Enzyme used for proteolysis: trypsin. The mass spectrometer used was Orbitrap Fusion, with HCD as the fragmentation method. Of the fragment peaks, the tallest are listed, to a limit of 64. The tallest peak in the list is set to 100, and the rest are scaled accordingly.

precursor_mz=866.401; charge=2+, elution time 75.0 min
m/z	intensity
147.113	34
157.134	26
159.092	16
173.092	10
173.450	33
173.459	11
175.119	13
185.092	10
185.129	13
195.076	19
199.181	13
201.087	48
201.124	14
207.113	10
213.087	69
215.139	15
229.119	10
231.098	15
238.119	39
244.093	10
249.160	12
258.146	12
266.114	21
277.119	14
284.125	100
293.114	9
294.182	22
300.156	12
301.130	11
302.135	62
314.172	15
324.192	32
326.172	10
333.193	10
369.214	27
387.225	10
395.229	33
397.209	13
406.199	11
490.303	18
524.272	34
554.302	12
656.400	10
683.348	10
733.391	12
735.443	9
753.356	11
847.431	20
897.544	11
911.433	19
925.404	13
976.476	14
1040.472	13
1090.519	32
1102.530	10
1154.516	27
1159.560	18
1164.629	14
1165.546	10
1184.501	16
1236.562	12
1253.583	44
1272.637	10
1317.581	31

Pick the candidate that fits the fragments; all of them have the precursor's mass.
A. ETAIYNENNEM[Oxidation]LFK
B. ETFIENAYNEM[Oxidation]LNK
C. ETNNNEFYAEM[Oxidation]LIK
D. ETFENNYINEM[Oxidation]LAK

It's A: ETAIYNENNEM[Oxidation]LFK. Count of matched b and y ions: 10 for A, 2 for B, 3 for C and 2 for D.

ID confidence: 99%
Fragment matches:
- y1, 147.113
- y2, 294.182
- y4, 554.302
- y5, 683.348
- y7, 911.433
- y8, 1040.472
- y9, 1154.516
- y10, 1317.581
- b2, 231.098
- b3, 302.135
- y4-CH4SO, 490.303
- y6-CH4SO, 733.391
- y7-CH4SO, 847.431
- y8-CH4SO, 976.476
- y9-CH4SO, 1090.519
- y10-CH4SO, 1253.583
- b2-H2O, 213.087
- b3-H2O, 284.125
- b4-H2O, 397.209